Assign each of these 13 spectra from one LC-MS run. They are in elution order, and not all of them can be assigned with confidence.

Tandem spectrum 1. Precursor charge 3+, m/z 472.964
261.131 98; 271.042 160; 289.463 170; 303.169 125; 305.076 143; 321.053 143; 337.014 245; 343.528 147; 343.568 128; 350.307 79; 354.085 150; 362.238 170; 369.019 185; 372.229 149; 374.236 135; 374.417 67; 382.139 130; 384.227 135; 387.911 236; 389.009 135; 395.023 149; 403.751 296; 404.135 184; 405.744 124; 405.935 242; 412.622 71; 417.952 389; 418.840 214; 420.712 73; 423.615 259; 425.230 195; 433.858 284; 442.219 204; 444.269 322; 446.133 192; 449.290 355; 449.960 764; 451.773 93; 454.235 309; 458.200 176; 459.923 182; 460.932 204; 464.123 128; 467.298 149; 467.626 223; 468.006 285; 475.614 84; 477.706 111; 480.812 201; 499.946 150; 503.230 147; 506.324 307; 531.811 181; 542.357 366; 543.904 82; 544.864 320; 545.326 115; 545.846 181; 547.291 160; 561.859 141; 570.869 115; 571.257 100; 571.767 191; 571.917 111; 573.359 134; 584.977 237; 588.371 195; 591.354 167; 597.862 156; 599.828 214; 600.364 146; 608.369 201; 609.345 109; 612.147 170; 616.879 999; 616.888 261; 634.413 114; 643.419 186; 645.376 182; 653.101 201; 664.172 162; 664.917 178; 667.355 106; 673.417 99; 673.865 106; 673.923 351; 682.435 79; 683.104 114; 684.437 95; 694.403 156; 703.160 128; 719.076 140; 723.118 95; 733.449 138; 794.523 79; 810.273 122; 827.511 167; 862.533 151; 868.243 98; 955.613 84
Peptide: ALGSKVKAQKKKM (almost certain)
PTMs: none | Molecular formula: C62H117N19O16S | Bond coverage: 7 of 12 | Organism: Mus musculus
Peak labels:
  733.449 y6
  480.812 y8++
  588.371 y10++
  616.879 y11++
  673.417 y12++
  684.437 b7
  506.324 b10++
  634.413 b12++
  261.131 y2-NH3
  645.376 y5-NH3
  608.369 y11-NH3++
  664.917 y12-NH3++
  561.859 b11-NH3++

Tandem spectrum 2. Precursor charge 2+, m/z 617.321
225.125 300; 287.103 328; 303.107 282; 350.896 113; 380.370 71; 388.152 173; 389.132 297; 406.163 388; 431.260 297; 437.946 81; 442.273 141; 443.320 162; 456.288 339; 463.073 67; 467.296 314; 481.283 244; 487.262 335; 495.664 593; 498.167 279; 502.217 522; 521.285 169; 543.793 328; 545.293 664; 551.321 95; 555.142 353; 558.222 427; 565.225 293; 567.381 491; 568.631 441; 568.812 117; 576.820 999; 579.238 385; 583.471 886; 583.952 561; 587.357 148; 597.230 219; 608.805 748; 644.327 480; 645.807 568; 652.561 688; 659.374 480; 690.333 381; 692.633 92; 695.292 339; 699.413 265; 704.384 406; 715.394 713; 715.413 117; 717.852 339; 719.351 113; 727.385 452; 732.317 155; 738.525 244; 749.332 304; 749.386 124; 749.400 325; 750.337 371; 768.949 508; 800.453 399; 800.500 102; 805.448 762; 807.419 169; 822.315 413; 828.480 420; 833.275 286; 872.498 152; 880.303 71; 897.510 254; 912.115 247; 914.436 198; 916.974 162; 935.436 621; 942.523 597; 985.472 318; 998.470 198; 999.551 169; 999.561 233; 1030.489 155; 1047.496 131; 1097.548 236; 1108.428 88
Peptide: GIKSVTELNGDT (almost certain)
PTMs: none | Molecular formula: C51H88N14O21 | Bond coverage: 6 of 11 | Organism: Mus musculus
Peak labels:
  406.163 y4
  749.332 y7
  935.436 y9
  715.394 b7
  828.480 b8
  942.523 b9
  999.551 b10
  388.152 y4-H2O
  389.132 y4-NH3
  502.217 y5-NH3
  732.317 y7-NH3
  467.296 b5-H2O
  1097.548 b11-NH3
  608.805 precursor-NH3++

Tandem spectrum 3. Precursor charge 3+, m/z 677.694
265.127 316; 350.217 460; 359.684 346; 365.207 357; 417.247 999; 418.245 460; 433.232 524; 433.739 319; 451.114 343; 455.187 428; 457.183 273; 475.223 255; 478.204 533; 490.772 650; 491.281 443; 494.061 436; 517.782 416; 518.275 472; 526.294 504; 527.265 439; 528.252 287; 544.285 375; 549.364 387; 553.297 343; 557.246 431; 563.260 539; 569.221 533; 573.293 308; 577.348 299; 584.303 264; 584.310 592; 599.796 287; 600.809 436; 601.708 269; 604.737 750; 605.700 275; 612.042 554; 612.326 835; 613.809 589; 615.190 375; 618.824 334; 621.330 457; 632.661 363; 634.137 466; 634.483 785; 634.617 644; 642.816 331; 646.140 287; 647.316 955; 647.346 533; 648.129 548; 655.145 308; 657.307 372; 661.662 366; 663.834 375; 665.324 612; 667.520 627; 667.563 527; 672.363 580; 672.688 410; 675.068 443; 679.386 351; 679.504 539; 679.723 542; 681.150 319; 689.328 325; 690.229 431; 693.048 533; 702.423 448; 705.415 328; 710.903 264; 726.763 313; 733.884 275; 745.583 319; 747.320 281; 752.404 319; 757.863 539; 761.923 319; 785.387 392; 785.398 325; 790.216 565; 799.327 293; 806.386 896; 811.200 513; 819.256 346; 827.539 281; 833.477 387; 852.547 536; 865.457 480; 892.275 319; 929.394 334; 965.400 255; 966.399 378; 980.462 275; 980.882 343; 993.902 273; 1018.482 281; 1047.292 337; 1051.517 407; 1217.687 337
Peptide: ARHVLQQFADNDVSRFK (highly likely)
PTMs: none | Molecular formula: C89H139N29O26 | Bond coverage: 7 of 16 | Organism: Mus musculus
Peak labels:
  865.457 y7
  433.232 y7++
  980.462 y8
  1051.517 y9
  599.796 y10++
  663.834 y11++
  365.207 b3
  577.348 b5
  705.415 b6
  833.477 b7
  417.247 b7++
  490.772 b8++
  526.294 b9++
  517.782 b9-NH3++
  689.328 b12-H2O++
  549.364 a5

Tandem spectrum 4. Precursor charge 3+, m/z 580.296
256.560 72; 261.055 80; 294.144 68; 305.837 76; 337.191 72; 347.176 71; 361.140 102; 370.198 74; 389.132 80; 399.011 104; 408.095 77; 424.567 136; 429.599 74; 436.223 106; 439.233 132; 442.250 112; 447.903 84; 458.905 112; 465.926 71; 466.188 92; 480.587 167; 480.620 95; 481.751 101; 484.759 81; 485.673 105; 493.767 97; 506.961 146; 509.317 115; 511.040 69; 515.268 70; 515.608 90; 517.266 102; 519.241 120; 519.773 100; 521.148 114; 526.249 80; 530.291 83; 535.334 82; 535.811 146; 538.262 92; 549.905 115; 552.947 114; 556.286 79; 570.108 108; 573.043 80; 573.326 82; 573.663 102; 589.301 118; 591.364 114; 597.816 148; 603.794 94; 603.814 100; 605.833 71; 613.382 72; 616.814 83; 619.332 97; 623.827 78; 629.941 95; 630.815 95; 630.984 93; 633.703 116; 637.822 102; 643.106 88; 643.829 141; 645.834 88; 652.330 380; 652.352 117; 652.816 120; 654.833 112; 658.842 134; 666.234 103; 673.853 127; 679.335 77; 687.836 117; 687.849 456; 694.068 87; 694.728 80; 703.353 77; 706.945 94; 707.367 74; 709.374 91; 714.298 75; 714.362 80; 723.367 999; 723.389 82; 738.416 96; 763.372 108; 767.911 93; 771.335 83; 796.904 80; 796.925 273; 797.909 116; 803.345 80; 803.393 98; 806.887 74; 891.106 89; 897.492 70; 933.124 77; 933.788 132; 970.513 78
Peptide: HHLGKDFTPAAQAAFQ (highly likely)
PTMs: none | Molecular formula: C79H115N23O22 | Bond coverage: 6 of 15
Peak labels:
  294.144 y2
  436.223 y4
  573.326 b5
  517.266 b9++
  652.330 b12++
  687.849 b13++
  723.367 b14++
  796.904 b15++
  370.198 b3-H2O
  679.335 b13-NH3++
  714.362 b14-H2O++
  439.233 int(PAAQA)

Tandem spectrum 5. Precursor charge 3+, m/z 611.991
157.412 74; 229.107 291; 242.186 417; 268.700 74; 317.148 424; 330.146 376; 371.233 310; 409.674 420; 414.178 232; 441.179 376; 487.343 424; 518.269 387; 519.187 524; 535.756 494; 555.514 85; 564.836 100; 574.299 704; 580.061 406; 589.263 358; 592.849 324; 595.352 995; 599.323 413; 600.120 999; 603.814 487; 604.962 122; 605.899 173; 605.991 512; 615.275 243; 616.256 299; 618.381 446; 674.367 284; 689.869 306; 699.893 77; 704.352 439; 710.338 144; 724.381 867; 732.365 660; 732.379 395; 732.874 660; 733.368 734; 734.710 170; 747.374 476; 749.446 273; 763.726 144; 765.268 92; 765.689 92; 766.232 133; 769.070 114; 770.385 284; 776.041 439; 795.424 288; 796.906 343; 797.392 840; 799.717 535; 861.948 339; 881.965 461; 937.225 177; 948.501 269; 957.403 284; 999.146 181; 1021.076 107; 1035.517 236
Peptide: LKEPMTVSSDQMAKLR (highly likely)
PTMs: none | Molecular formula: C77H136N22O25S2 | Bond coverage: 8 of 15 | Organism: Mus musculus
Peak labels:
  487.343 y4
  618.381 y5
  948.501 y8
  1035.517 y9
  518.269 y9++
  732.365 y13++
  796.906 y14++
  574.299 y15+++
  242.186 b2
  371.233 b3
  599.323 b5
  535.756 b10-H2O++
  605.991 precursor-H2O+++

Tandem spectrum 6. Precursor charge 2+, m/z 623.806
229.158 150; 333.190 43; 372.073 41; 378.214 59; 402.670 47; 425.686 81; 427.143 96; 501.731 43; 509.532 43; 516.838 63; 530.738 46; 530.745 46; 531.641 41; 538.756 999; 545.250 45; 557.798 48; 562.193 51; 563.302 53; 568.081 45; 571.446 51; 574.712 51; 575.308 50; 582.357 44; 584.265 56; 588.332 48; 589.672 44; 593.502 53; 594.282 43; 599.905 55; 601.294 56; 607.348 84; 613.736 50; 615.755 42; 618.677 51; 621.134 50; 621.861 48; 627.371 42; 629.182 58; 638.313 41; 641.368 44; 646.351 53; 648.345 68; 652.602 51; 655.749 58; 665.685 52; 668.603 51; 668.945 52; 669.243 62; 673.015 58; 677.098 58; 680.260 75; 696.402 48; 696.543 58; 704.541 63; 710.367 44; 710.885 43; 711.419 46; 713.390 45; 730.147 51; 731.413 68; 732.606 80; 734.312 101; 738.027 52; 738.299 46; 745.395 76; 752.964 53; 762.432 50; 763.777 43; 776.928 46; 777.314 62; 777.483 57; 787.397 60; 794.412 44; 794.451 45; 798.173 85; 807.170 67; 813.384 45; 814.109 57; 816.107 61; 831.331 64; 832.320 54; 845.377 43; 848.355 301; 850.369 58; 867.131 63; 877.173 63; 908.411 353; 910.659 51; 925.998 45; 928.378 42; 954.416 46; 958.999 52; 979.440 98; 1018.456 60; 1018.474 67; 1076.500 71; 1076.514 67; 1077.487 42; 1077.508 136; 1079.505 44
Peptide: GLPAPEHSDNPL (highly likely)
PTMs: none | Molecular formula: C54H83N15O19 | Bond coverage: 5 of 11 | Organism: Mus musculus
Peak labels:
  229.158 y2
  545.250 y5
  908.411 y8
  979.440 y9
  1076.500 y10
  538.756 y10++
  1018.456 b10
  680.260 int(PEHSDN)

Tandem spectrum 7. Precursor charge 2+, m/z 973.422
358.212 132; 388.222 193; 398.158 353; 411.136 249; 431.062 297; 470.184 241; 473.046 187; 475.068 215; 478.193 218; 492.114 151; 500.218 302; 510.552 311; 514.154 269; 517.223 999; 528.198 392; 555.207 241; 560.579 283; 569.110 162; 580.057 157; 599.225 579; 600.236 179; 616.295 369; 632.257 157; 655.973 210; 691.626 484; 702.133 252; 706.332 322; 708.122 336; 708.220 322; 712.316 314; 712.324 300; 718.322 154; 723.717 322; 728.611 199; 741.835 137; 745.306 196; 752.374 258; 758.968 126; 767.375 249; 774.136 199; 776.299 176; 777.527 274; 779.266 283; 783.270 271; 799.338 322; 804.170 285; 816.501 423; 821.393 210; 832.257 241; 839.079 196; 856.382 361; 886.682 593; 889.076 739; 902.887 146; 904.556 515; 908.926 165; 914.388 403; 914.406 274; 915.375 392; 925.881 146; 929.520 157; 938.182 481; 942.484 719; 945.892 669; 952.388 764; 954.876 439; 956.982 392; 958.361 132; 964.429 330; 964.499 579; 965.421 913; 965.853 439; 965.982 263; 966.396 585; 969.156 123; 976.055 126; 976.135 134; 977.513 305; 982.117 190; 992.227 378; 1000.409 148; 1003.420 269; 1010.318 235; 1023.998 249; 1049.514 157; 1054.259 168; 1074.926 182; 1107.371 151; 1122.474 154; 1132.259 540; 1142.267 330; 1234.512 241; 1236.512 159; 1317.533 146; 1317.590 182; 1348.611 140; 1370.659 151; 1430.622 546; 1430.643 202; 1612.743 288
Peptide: APDADELPRSDFDPGQDT (highly likely)
PTMs: none | Molecular formula: C81H120N22O34 | Bond coverage: 6 of 17 | Organism: Mus musculus
Peak labels:
  517.223 y5
  632.257 y6
  1234.512 y11
  470.184 b5
  599.225 b6
  712.316 b7
  856.382 b16++
  964.429 precursor-H2O++

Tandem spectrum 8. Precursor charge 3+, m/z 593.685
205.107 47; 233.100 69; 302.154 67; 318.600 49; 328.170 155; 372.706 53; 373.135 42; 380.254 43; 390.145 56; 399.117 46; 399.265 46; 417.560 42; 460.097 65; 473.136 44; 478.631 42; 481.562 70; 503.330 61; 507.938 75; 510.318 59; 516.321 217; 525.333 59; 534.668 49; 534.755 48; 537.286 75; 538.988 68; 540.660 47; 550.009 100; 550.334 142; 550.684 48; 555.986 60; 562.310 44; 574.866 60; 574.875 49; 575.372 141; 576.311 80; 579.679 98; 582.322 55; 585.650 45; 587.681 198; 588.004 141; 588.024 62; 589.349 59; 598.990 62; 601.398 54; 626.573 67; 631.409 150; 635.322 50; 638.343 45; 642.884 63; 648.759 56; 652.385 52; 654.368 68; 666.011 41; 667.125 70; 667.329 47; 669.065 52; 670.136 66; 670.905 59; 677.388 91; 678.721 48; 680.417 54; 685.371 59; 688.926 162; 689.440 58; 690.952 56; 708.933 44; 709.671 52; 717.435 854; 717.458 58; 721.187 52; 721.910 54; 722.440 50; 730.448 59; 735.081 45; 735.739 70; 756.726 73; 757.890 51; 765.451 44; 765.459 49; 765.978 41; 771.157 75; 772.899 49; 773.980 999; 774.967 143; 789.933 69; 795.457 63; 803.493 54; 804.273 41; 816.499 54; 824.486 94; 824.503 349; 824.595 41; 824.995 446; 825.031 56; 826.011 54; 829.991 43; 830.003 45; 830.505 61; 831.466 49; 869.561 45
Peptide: MTLGDIVYKRVSKRI (almost certain)
PTMs: none | Molecular formula: C79H139N23O21S | Bond coverage: 9 of 14 | Organism: Mus musculus
Peak labels:
  503.330 y4
  525.333 y8++
  574.866 y9++
  631.409 y10++
  688.926 y11++
  717.435 y12++
  773.980 y13++
  824.503 y14++
  824.486 b14++
  399.265 y3-NH3
  869.561 y7-NH3
  516.321 y8-H2O++
  680.417 y11-NH3++
  708.933 y12-NH3++
  765.459 y13-NH3++
  328.170 b3-H2O
  587.681 precursor-H2O+++
  588.004 precursor-NH3+++

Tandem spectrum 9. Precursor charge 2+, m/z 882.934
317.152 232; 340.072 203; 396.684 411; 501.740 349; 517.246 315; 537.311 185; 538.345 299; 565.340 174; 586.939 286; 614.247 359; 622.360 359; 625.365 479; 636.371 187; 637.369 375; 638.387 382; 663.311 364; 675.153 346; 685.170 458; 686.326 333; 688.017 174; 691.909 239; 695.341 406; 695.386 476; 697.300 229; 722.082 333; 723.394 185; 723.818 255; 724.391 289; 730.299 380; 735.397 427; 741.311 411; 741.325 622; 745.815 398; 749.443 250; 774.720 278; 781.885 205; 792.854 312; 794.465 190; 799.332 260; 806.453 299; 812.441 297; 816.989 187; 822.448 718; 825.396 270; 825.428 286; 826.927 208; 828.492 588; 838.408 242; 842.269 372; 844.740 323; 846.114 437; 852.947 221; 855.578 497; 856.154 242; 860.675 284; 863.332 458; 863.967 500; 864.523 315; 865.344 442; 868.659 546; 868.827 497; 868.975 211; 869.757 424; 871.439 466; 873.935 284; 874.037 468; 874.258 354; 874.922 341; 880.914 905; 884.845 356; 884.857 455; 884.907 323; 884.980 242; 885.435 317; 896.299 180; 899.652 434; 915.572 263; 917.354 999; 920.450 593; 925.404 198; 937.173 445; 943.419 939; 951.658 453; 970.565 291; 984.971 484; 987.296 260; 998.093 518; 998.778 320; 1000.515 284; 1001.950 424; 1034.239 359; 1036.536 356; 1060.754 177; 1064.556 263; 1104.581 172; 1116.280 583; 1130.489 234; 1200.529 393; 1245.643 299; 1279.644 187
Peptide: VPATPVAWPSQEGQNPS (highly likely)
PTMs: none | Molecular formula: C78H117N21O26 | Bond coverage: 4 of 16 | Organism: Mus musculus
Peak labels:
  317.152 y3
  943.419 y9
  1200.529 y11
  565.340 b6
  636.371 b7
  822.448 b8
  614.247 y6-NH3
  741.311 y7-H2O
  925.404 y9-H2O
  1245.643 b12-H2O
  794.465 a8
  873.935 precursor-H2O++

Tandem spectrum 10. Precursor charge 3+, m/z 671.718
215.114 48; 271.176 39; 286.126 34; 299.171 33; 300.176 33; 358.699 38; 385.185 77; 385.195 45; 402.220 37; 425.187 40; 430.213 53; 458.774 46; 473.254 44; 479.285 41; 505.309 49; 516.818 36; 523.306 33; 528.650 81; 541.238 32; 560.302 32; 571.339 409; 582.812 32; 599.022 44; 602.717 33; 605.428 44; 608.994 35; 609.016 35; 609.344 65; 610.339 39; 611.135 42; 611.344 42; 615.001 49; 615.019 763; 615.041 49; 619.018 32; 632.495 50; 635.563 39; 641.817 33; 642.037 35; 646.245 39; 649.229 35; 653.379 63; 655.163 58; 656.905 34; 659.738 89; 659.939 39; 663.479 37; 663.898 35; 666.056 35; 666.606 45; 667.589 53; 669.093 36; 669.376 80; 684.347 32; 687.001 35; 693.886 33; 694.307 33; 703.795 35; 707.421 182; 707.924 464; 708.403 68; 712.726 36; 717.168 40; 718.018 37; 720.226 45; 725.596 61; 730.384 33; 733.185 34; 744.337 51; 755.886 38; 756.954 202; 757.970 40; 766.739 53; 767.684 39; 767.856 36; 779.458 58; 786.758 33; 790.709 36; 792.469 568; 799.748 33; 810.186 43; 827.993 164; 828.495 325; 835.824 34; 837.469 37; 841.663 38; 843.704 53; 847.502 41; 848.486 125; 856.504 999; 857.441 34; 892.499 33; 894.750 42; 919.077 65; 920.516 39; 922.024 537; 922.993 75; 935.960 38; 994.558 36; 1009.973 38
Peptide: GLMGAAVTLKNLTGLNQRR (highly likely)
PTMs: none | Molecular formula: C85H153N29O25S | Bond coverage: 7 of 18 | Organism: Mus musculus
Peak labels:
  479.285 y8++
  707.421 y12++
  756.954 y13++
  792.469 y14++
  827.993 y15++
  856.504 y16++
  571.339 y16+++
  922.024 y17++
  615.019 y17+++
  430.213 b5
  669.376 y5-NH3
  847.502 y16-H2O++
  402.220 a5
  299.171 int(GAAV)
  828.495 y15++ 13C

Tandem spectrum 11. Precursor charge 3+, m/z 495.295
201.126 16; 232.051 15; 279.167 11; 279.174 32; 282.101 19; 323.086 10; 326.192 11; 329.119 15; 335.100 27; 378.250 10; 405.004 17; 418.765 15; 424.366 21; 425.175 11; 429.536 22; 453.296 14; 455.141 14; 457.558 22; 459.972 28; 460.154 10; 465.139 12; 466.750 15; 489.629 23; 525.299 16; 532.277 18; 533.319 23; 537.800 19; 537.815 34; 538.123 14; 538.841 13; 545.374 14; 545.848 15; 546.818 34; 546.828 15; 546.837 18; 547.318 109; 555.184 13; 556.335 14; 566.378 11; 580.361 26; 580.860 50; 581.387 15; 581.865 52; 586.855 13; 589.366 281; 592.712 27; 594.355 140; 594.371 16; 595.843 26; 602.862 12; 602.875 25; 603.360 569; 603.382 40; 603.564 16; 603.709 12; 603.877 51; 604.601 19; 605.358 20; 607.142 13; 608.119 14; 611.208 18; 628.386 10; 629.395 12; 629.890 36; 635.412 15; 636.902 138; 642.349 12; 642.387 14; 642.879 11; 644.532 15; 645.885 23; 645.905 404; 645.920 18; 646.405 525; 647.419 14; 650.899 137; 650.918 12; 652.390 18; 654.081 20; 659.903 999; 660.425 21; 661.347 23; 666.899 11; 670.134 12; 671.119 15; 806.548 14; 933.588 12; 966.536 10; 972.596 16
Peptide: EVQRVLRPGGLLF (more likely than not)
Peak labels:
  628.386 y11++
  546.818 b10++
  659.903 b12++
  537.815 b10-H2O++
  594.355 b11-H2O++
  650.899 b12-H2O++
  201.126 a2

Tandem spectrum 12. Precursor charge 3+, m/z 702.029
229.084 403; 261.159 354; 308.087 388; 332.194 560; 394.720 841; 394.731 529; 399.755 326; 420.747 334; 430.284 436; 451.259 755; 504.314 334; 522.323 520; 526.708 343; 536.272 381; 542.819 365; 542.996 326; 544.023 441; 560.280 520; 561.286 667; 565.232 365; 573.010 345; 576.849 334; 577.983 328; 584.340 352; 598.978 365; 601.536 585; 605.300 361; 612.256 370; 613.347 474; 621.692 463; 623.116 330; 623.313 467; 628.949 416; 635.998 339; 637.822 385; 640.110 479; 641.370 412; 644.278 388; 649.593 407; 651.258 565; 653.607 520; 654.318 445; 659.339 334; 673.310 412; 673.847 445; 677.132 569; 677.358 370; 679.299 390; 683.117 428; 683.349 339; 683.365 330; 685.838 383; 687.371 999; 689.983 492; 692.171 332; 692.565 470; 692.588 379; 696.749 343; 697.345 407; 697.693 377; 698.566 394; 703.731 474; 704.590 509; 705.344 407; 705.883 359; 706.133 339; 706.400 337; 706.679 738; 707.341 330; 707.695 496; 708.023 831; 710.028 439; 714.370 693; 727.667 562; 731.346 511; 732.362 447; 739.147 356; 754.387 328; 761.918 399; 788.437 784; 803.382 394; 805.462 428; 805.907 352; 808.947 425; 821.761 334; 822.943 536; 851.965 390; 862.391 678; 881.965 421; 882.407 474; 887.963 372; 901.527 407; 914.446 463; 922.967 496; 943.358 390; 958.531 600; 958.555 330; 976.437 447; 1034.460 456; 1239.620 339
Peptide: ASKTPVGFIGLGNMGNPMAKN (almost certain)
PTMs: none | Molecular formula: C91H150N26O27S2 | Bond coverage: 11 of 20 | Organism: Mus musculus
Peak labels:
  261.159 y2
  332.194 y3
  560.280 y5
  731.346 y7
  862.391 y8
  976.437 y9
  732.362 y14++
  584.340 b6
  641.370 b7
  788.437 b8
  394.720 b8++
  901.527 b9
  451.259 b9++
  958.531 b10
  687.371 b14++

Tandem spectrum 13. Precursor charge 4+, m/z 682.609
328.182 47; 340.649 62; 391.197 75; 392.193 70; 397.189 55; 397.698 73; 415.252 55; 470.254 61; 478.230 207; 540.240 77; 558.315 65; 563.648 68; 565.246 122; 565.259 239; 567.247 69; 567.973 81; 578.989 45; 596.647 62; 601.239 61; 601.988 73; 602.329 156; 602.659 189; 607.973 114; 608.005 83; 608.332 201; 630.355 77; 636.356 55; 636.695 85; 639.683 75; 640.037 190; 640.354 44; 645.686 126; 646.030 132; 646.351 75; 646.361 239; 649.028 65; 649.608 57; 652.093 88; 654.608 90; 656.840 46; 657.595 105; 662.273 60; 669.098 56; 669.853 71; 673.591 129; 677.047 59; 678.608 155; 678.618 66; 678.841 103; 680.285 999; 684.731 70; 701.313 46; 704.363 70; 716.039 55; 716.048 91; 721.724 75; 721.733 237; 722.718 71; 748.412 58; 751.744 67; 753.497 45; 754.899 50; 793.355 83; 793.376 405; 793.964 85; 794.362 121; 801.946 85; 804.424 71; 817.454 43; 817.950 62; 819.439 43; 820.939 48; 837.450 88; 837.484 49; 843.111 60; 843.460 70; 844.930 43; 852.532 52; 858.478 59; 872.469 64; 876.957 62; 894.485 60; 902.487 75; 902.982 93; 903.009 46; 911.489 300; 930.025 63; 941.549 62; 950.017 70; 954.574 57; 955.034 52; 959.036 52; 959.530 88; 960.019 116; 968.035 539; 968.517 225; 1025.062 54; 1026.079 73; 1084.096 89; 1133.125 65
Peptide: NSFHDVYKFIRLLTSILDSSERS (highly likely)
PTMs: none | Molecular formula: C122H191N33O38 | Bond coverage: 10 of 22 | Organism: Mus musculus
Peak labels:
  391.197 y3
  478.230 y4
  565.259 y5
  680.285 y6
  340.649 y6++
  793.376 y7
  397.189 y7++
  601.239 b5
  704.363 b11++
  817.454 b13++
  578.989 b14+++
  911.489 b15++
  608.005 b15+++
  968.035 b16++
  645.686 b16+++
  721.724 b18+++
  662.273 y6-H2O
  902.487 b15-H2O++
  902.982 b15-NH3++
  959.036 b16-H2O++
  959.530 b16-NH3++
  817.950 b13++ 13C

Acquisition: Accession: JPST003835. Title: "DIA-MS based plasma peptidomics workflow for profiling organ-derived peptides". The specimen is from Mus musculus. Conditions of this sample: material: liver; extract: endogenous peptide extract. Data were acquired on peptides that had not been treated with a protease. The mass spectrometer was timsTOF HT.